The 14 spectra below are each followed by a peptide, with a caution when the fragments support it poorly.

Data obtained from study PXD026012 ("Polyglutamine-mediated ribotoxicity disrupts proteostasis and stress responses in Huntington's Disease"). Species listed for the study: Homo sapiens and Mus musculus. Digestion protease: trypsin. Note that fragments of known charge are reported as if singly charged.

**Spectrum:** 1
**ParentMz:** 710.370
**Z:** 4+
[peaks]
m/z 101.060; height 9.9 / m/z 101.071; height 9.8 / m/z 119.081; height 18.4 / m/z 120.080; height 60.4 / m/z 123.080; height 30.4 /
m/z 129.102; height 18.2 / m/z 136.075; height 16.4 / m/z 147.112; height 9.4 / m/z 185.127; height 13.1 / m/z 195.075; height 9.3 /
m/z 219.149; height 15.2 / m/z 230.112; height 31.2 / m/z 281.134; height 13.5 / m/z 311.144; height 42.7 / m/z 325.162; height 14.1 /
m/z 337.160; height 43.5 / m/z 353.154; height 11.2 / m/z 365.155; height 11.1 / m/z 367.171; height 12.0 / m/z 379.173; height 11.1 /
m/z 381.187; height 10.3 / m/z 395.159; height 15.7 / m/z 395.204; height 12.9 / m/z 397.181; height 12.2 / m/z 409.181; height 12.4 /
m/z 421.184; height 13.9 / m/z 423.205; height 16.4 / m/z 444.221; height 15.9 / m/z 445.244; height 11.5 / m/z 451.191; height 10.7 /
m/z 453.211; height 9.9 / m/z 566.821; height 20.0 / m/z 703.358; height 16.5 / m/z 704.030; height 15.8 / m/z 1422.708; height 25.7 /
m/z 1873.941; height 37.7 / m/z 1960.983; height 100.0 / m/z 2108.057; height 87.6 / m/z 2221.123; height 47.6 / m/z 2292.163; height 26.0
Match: TQGFLALFSGDTGEIKSEVREQINAK
How sure: very likely, 90%
Mods: none | Chemical formula: C124H200N34O42 | Order not shown by the fragments: T1-Q2, G3-L5, G10-A25
Assigned peaks: imm. Q at 101.071 | imm. F at 120.080 | y1-H2O at 129.102 | y1 at 147.112 | internal-LA at 185.127 | b2 at 230.112 | y19+++ at 703.358 | y17 at 1873.941 | y18 at 1960.983 | y19 at 2108.057 | y20 at 2221.123 | y21 at 2292.163

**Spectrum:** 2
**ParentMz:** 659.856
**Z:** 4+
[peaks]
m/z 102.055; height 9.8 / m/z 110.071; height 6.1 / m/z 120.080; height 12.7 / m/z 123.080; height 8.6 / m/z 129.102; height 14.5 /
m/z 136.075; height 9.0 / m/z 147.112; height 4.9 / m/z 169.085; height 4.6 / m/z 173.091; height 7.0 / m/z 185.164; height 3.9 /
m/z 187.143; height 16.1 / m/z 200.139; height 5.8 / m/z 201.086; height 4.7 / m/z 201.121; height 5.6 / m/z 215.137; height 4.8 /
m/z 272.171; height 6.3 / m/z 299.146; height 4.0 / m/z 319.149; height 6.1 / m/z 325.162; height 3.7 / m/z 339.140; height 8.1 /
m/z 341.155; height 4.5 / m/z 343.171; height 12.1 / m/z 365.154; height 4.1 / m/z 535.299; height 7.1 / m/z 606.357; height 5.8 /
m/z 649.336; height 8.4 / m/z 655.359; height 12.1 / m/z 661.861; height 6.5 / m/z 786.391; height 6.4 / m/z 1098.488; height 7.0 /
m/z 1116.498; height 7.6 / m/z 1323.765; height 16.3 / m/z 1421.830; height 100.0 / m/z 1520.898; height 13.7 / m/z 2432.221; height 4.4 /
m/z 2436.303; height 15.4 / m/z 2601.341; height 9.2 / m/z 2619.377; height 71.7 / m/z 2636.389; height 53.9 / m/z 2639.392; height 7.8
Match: EADETKLAEEVPLKILAHNGFVGR
How sure: very likely, 90%
Mods: none | Chemical formula: C117H190N32O37 | Order not shown by the fragments: E1-A2, D3-E10, P12-L13, K14-A17, G20-R24
Assigned peaks: a1 at 102.055 | imm. H at 110.071 | imm. F at 120.080 | a2 at 173.091 | b2 at 201.086 | y5 at 535.299 | y11++ at 606.357 | y6 at 649.336 | parent-H2O++++ at 655.359 | y7 at 786.391 | b10-H2O at 1098.488 | b10 at 1116.498 | y13 at 1421.830 | y14 at 1520.898 | y22 at 2436.303 | parent at 2636.389

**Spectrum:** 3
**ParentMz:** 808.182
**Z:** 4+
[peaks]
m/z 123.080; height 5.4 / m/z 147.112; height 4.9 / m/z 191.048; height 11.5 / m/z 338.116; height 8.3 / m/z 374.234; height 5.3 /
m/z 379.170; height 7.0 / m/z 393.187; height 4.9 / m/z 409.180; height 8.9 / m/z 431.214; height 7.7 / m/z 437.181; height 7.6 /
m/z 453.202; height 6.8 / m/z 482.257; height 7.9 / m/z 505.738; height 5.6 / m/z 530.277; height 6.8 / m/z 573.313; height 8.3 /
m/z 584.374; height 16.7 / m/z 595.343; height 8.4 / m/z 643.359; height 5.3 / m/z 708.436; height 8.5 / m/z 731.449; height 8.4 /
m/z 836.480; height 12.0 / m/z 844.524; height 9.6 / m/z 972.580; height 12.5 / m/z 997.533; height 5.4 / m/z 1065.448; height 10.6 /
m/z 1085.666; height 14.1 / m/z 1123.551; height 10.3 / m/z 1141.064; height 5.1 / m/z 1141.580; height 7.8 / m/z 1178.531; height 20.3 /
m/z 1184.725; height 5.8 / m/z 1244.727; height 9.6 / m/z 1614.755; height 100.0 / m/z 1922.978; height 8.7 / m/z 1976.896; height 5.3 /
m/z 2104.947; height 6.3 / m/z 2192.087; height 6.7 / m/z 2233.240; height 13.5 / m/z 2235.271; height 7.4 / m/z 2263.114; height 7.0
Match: TLSHPQQM[Oxidation]ALLDQTKTLAESALQLLYTAK
How sure: very likely, 90%
Mods: oxidation on M8 | Chemical formula: C142H237N37O46S | Order not shown by the fragments: T1-A9, L11-L17, E19-A21, Y26-A28
Assigned peaks: y1 at 147.112 | y4 at 482.257 | b9++ at 505.738 | y5 at 595.343 | y6 at 708.436 | y7 at 836.480 | b18++ at 997.533 | b10 at 1123.551 | b21++ at 1141.064 | b17 at 1922.978 | b20-H2O at 2192.087 | b21-H2O at 2263.114

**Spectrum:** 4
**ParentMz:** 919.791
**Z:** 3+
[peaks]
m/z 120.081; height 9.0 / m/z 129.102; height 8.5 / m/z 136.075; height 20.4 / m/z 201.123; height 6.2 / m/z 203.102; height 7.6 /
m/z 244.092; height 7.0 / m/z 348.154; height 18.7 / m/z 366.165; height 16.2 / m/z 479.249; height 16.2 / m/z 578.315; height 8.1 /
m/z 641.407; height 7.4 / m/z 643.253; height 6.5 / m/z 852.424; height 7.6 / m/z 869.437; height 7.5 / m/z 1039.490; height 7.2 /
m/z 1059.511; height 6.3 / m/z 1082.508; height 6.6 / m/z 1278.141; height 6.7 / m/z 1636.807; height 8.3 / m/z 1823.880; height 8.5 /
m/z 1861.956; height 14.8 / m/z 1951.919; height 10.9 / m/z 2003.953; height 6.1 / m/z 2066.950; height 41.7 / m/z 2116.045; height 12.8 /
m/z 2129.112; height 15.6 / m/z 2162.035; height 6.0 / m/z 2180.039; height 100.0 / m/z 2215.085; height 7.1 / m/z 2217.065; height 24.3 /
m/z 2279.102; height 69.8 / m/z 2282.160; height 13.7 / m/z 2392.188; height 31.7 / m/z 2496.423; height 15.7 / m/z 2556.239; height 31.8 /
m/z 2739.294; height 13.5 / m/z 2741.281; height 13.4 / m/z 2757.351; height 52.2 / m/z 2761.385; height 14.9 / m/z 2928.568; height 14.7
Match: TTYLVLDEADRMLDM[Oxidation]GFEPQIRK
How sure: likely, 70%
Other candidates: TTYLVLDEADRM[Oxidation]LDMGFEPQIRK (long shot, 20%)
The peaks do not settle the modification site.
Assigned peaks, taking the likeliest candidate: imm. F at 120.081 | y1-H2O at 129.102 | imm. Y at 136.075 | b2 at 203.102 | b3-H2O at 348.154 | b3 at 366.165 | b4 at 479.249 | b5 at 578.315 | y5 at 641.407 | y21+++ at 852.424 | y21++ at 1278.141 | y16 at 1951.919 | y17 at 2066.950 | y18-CH4SO at 2116.045 | y18-H2O at 2162.035 | y18 at 2180.039 | y19 at 2279.102 | y20 at 2392.188 | parent at 2757.351

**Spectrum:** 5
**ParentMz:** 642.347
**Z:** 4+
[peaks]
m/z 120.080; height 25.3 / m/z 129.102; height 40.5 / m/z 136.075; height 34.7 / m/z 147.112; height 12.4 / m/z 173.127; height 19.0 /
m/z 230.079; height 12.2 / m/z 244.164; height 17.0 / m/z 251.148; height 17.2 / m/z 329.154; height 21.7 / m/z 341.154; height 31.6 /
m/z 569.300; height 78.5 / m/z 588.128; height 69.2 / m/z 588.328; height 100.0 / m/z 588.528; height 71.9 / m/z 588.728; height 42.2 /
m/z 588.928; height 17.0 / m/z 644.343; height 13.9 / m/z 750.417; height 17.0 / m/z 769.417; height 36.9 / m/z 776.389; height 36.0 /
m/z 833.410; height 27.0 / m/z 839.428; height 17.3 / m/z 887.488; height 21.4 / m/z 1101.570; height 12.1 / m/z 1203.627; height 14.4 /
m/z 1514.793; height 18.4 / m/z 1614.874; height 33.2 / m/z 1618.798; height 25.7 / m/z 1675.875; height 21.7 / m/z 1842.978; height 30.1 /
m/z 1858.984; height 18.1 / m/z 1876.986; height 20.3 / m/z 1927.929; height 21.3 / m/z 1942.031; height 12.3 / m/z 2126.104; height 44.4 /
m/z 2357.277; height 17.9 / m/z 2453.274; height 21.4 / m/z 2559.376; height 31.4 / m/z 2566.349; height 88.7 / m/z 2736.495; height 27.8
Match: LHNM[Oxidation]IVDLDNVVKKVQAAQSEAK
How sure: very likely, 90%
Mods: oxidation on M4 | Chemical formula: C110H188N32O36S | Order not shown by the fragments: N3-I5, D7-L8, N10-A22
Assigned peaks: y1-H2O at 129.102 | y1 at 147.112 | b2 at 251.148 | y14++ at 750.417 | b20-H2O++ at 1101.570 | y15 at 1614.874 | y17 at 1842.978 | y18 at 1942.031 | y22 at 2453.274 | parent at 2566.349

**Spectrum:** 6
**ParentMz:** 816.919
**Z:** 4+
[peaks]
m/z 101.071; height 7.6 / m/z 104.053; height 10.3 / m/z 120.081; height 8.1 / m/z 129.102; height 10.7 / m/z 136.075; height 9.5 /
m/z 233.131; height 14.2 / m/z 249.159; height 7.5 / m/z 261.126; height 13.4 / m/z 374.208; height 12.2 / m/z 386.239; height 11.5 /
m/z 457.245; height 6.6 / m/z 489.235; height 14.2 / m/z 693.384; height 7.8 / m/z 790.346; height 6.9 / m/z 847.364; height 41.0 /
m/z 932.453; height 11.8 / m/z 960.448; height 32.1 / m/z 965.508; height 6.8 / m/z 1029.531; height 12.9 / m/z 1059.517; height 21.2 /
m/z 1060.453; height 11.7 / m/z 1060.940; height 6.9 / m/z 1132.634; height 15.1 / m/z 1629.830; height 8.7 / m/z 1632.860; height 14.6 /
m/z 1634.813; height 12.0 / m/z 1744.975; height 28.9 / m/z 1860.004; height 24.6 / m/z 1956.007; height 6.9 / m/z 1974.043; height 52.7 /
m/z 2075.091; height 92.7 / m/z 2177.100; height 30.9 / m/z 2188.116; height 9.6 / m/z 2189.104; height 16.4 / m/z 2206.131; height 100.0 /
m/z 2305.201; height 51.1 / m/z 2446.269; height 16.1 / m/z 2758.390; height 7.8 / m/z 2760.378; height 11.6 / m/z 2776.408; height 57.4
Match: M[Oxidation]LLDPM[Oxidation]GGIVMTNDGNAILREIQVQHPAAK
How sure: very likely, 90%
Mods: oxidation on M1 and oxidation on M6 | Chemical formula: C139H234N40O44S3 | Order not shown by the fragments: M1-L2, P5-G7, G15-H26, P27-K30
Assigned peaks: imm. Q at 101.071 | imm. M at 104.053 | y1-H2O at 129.102 | a2 at 233.131 | b2 at 261.126 | b3 at 374.208 | y4 at 386.239 | b4 at 489.235 | b7 at 790.346 | b8 at 847.364 | a9 at 932.453 | b9 at 960.448 | y19-NH3++ at 1029.531 | b10 at 1059.517 | y16 at 1744.975 | y17 at 1860.004 | y18 at 1974.043 | y19 at 2075.091 | y20-H2O at 2188.116 | y20-NH3 at 2189.104 | y20 at 2206.131 | y21 at 2305.201 | y26-H2O at 2758.390 | y26 at 2776.408

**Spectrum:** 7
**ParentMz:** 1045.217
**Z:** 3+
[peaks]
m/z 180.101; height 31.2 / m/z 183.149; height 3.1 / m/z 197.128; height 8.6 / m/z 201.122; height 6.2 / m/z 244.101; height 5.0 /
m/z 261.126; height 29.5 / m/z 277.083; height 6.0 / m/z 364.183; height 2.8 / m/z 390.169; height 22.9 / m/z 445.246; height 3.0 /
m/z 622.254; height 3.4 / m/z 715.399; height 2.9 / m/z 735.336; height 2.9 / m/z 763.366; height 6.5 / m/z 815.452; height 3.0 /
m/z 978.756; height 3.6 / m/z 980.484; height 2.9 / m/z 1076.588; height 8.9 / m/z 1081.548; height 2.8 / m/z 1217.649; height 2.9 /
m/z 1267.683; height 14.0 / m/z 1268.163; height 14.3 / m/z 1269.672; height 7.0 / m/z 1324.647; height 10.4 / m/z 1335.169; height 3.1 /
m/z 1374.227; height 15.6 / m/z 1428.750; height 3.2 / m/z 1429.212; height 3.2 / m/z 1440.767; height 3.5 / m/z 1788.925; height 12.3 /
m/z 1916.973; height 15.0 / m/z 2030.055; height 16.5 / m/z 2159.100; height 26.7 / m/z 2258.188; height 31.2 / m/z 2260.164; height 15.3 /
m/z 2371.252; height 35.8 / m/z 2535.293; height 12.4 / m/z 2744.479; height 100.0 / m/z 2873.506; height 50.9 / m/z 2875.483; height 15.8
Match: LM[Oxidation]EPIYLVEIQC[Carbamidomethyl]PEQVVGGIYGVLNRK
How sure: very likely, 90%
Mods: oxidation on M2 and carbamidomethylation on C12 | Chemical formula: C141H229N35O41S2 | Order not shown by the fragments: L1-M2, P4-I5, C12-K27
Assigned peaks: b2-CH4SO at 197.128 | b2 at 261.126 | internal-M[Oxidation]E at 277.083 | b3 at 390.169 | internal-PIYLVE at 715.399 | b6 at 763.366 | b10 at 1217.649 | y22++ at 1267.683 | y25-NH3++ at 1428.750 | y16 at 1788.925 | y17 at 1916.973 | y18 at 2030.055 | y19 at 2159.100 | y20 at 2258.188 | y21 at 2371.252 | y24 at 2744.479 | y25 at 2873.506

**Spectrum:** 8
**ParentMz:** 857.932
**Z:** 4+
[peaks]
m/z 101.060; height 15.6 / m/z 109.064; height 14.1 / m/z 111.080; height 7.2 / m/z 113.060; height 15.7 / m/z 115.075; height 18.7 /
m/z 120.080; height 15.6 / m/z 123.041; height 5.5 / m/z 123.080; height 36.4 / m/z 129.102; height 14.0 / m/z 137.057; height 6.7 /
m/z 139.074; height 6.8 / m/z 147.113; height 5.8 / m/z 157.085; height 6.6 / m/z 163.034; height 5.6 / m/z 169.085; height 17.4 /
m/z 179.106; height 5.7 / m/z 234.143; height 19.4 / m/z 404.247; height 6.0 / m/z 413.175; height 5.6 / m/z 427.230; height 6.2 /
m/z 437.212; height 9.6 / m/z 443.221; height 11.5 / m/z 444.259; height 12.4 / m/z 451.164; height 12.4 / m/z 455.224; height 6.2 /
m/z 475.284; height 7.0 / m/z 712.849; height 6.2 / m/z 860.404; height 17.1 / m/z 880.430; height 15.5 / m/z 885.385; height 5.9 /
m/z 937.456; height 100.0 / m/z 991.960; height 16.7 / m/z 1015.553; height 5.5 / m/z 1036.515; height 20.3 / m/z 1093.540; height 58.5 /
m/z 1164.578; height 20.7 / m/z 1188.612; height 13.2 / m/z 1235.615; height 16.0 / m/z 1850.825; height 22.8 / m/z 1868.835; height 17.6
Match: DFIKNM[Oxidation]ITGTSQADC[Carbamidomethyl]AVLIVAAGVGEFEAGISK
How sure: very likely, 90%
Mods: oxidation on M6 and carbamidomethylation on C15 | Chemical formula: C149H242N38O50S2 | Order not shown by the fragments: D1-G9, T10-A16, L18-V20, G23-V24, E26-E28, G30-I31
Assigned peaks: y2-NH3++ at 109.064 | imm. F at 120.080 | y1-H2O at 129.102 | y1 at 147.113 | y2 at 234.143 | y4 at 404.247 | y5 at 475.284 | y8 at 880.430 | b16++ at 885.385 | y9 at 937.456 | b9 at 1036.515 | y11 at 1093.540 | y12 at 1164.578 | y13 at 1235.615 | b17-H2O at 1850.825 | b17 at 1868.835

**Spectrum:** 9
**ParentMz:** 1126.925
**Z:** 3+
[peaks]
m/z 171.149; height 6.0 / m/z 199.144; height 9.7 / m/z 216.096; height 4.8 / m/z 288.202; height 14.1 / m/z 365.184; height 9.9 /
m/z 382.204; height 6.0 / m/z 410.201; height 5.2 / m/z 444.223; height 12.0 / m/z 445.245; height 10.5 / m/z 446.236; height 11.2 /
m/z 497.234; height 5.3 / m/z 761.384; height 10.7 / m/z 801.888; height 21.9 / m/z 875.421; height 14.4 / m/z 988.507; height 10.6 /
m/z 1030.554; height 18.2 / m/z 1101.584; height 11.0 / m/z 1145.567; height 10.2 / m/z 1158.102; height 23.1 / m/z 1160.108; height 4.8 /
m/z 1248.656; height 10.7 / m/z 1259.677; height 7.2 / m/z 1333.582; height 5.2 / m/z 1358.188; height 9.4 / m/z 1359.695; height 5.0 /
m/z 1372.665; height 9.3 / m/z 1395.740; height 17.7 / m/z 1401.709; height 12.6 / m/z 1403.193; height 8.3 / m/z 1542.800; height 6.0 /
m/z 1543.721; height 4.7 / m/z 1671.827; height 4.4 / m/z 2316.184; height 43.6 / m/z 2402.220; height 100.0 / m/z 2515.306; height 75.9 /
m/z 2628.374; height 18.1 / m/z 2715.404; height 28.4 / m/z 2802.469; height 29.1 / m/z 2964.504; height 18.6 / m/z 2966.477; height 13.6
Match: VVSQYSSLLSPMSVNAVMKVIDPATATSVDLR
How sure: very likely, 90%
Mods: none | Chemical formula: C147H248N38O48S2 | Order not shown by the fragments: S3-Y5, P11-I21, P23-T27, S28-D30, L31-R32
Assigned peaks: a2 at 171.149 | b2 at 199.144 | internal-SQ at 216.096 | y2 at 288.202 | y10 at 1030.554 | y11 at 1145.567 | y22++ at 1158.102 | b27++ at 1395.740 | y27++ at 1401.709 | y23 at 2402.220 | y24 at 2515.306 | y25 at 2628.374 | y26 at 2715.404 | y27 at 2802.469

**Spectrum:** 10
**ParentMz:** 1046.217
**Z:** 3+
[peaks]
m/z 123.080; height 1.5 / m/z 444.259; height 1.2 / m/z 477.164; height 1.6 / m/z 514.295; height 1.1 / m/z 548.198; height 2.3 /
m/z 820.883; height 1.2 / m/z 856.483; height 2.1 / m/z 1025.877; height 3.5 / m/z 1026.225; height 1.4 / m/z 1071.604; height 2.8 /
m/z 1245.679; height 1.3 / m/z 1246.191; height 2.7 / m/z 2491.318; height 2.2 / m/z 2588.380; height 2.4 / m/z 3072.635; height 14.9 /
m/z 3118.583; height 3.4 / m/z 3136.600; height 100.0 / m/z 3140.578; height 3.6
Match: [Acetyl]-M[Oxidation]TDAAVSFAKDFLAGGVAAAISKTAVAPIER
How sure: toss-up, 60%
Other candidates: something unlisted (toss-up, 40%)
Assigned peaks: b4 at 477.164 | y4 at 514.295 | b5 at 548.198 | b16++ at 820.883 | y8 at 856.483 | y10 at 1071.604 | y25++ at 1245.679 | y25++ M+1 at 1246.191 | parent at 3136.600

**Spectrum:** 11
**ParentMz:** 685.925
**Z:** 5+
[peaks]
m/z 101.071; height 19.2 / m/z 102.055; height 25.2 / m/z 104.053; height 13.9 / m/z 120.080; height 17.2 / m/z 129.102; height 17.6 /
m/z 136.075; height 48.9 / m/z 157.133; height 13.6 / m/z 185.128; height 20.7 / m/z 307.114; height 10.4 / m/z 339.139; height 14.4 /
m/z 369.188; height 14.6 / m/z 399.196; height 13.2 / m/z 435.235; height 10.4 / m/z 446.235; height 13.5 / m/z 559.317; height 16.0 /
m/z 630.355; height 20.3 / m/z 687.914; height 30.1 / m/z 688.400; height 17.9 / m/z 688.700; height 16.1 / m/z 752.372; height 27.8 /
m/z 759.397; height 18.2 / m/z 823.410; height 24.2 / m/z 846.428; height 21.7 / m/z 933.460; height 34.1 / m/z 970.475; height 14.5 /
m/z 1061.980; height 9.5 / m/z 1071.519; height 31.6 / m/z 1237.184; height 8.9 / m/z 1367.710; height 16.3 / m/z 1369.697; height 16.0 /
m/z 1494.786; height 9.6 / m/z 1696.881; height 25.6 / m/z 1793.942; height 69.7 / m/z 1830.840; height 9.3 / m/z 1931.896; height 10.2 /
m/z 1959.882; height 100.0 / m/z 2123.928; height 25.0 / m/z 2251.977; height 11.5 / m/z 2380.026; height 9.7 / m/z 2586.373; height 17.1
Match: KAKVDEFPLC[Carbamidomethyl]GHM[Oxidation]VSDEYEQLSSEALEAAR
How sure: very likely, 90%
Mods: carbamidomethylation on C10 and oxidation on M13 | Chemical formula: C146H229N39O52S2 | Order not shown by the fragments: K1-D16, E27-R30
Assigned peaks: imm. Q at 101.071 | imm. E at 102.055 | imm. M at 104.053 | imm. F at 120.080 | imm. Y at 136.075 | y4 at 446.235 | y5 at 559.317 | y6 at 630.355 | y7 at 759.397 | y8 at 846.428 | y9 at 933.460 | b18++ at 1061.980 | b16 at 1830.840 | a17 at 1931.896 | b17 at 1959.882 | b19 at 2251.977 | b20 at 2380.026

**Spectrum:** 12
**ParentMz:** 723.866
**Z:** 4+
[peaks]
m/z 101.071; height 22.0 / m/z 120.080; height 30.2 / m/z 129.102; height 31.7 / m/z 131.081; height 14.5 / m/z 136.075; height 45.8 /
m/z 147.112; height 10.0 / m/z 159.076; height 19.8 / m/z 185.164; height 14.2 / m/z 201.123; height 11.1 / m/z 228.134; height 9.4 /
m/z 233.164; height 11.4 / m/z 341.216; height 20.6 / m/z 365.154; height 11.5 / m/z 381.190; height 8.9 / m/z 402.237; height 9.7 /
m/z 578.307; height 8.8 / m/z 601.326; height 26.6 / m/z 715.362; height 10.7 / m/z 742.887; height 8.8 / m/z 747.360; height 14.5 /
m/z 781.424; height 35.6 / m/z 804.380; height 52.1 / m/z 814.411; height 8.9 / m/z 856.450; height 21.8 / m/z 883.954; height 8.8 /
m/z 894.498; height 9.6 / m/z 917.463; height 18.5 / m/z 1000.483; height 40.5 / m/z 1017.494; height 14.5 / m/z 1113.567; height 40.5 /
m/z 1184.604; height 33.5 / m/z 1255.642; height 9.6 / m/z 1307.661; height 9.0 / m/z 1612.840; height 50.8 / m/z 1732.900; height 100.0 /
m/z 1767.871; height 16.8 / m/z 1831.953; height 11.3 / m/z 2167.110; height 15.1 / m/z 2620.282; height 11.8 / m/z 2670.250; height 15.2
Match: ASNGDAWVEAHGKLYSPSQIGAFVLM[Oxidation]K
How sure: toss-up, 60%
Other candidates: something unlisted (toss-up, 40%)
Assigned peaks: imm. Q at 101.071 | imm. F at 120.080 | y1-H2O at 129.102 | a2 at 131.081 | imm. Y at 136.075 | y1 at 147.112 | b2 at 159.076 | b22+++ at 747.360 | y7 at 781.424 | y8 at 894.498

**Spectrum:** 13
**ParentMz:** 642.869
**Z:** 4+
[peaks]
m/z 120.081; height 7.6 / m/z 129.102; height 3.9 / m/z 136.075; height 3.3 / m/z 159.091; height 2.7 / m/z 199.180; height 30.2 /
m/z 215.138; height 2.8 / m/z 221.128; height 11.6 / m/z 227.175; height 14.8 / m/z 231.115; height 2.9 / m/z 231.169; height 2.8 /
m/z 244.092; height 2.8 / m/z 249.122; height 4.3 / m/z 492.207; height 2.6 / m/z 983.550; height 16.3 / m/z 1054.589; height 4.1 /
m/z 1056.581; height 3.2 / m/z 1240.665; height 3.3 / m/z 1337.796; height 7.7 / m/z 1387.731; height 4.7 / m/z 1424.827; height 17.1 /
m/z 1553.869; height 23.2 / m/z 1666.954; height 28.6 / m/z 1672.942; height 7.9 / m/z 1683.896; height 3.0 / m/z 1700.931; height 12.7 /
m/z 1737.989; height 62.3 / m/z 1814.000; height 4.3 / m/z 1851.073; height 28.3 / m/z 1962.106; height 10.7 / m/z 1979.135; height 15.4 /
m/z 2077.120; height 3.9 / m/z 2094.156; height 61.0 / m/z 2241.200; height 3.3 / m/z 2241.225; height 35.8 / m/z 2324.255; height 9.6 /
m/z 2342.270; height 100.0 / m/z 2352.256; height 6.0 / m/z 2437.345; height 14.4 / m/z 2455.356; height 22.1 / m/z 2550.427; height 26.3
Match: ILTFDQLALESPKGRGTVLLSGPR
How sure: very likely, 90%
Mods: none | Chemical formula: C115H194N32O34 | Order not shown by the fragments: P12-R24
Assigned peaks: imm. F at 120.081 | a2 at 199.180 | internal-LT at 215.138 | internal-TF-CO at 221.128 | b2 at 227.175 | internal-DQ at 244.092 | internal-TF at 249.122 | internal-TFDQ at 492.207 | y13 at 1337.796 | y14 at 1424.827 | y15 at 1553.869 | y16 at 1666.954 | y17 at 1737.989 | y18 at 1851.073 | y19-NH3 at 1962.106 | y19 at 1979.135 | y20-NH3 at 2077.120 | y20 at 2094.156 | y21 at 2241.225 | y22-H2O at 2324.255 | y22 at 2342.270 | y23-H2O at 2437.345 | y23 at 2455.356

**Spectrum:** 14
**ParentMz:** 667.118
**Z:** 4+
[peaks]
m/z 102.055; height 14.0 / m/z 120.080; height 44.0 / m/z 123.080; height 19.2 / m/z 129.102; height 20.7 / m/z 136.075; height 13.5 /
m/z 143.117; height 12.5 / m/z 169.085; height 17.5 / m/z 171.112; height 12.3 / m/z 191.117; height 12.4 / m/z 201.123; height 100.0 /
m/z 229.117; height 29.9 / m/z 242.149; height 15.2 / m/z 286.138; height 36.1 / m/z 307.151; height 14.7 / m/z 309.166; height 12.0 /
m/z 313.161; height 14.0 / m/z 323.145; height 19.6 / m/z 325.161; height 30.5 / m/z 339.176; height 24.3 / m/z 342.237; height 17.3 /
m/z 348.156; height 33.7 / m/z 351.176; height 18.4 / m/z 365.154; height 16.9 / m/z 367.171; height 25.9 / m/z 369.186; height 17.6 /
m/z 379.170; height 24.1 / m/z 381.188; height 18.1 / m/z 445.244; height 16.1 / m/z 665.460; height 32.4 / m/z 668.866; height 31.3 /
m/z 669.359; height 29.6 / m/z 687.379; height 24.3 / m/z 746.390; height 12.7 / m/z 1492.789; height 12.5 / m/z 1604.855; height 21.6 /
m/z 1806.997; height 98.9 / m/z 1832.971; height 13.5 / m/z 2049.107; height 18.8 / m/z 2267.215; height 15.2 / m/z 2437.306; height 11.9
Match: DLGLAFEIPAHIKNQALFPAC[Carbamidomethyl]VLK
How sure: very likely, 90%
Mods: carbamidomethylation on C21 | Chemical formula: C124H197N31O32S | Order not shown by the fragments: D1-L2, A5-F6, E7-I8, P9-F18, P19-K24
Assigned peaks: imm. E at 102.055 | imm. F at 120.080 | y1-H2O at 129.102 | internal-LG-CO at 143.117 | internal-LG at 171.112 | a2 at 201.123 | b2 at 229.117 | internal-GLA at 242.149 | b3 at 286.138 | y3-NH3 at 342.237 | y6 at 687.379 | y16 at 1806.997 | y18 at 2049.107 | y20 at 2267.215 | y22 at 2437.306